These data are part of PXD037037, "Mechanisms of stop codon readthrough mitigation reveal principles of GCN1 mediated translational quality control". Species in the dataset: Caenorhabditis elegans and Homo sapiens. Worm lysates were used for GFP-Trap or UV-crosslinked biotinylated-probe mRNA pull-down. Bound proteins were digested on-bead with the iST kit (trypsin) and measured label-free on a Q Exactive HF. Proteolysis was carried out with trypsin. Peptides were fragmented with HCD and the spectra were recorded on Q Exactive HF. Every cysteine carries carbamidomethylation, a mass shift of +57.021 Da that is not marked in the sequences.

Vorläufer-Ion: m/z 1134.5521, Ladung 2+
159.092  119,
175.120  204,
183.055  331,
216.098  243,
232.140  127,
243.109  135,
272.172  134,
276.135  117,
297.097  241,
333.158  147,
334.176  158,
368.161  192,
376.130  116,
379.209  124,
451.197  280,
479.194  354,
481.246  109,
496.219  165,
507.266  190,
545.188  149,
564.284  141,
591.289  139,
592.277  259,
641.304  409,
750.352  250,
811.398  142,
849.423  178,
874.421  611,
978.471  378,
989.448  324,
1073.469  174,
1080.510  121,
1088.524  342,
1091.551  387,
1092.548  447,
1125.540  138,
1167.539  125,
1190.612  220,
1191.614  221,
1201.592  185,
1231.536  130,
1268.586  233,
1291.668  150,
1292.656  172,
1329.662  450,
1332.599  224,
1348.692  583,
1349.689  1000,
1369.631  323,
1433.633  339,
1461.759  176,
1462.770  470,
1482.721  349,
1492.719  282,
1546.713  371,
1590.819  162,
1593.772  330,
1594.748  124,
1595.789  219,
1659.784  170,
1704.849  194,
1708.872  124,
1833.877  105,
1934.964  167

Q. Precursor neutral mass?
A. By the relation M = (m/z − 1.00728) × 2, M is 2267.090 Da.

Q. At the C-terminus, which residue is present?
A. Arginine (R)

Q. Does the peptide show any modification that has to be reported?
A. Yes, as follows: oxidation on M14.

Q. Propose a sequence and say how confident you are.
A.
* QFGYLILTTSAGIM[+15.9949]DHEEAR (confidence 0.99)

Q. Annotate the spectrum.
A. 175.12 (y1); 216.10 (int(SAG)); 276.14 (b2); 333.16 (b3); 334.18 (int(GYL)); 368.16 (int(FGY)); 479.19 (b4-NH3); 481.25 (int(FGYL)); 496.22 (b4); 591.29 (b5-H2O); 592.28 (b5-NH3); 641.30 (y5); 874.42 (b16-NH3^2); 1073.47 (y9); 1080.51 (y10-CH4SO); 1125.54 (parent-H2O^2); 1167.54 (y11-CH4SO); 1231.54 (y11); 1268.59 (y12-CH4SO); 1332.60 (y12); 1369.63 (y13-CH4SO); 1433.63 (y13); 1482.72 (y14-CH4SO); 1546.71 (y14); 1659.78 (y15)

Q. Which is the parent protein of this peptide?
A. Ribosomal Protein, Small subunit (rps-15a, O17218, Caenorhabditis elegans), residues 98 to 117.

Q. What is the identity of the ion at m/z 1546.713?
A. m/z 1546.713 is labelled y14, which refers to the last 14 residues (LTTSAGIMDHEEAR), charge 1+.

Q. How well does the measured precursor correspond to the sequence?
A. The calculated m/z is 1134.5519, so the error is +0.2 ppm.

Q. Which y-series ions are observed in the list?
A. y1, y5, y9, y11, y12, y13, y14 and y15.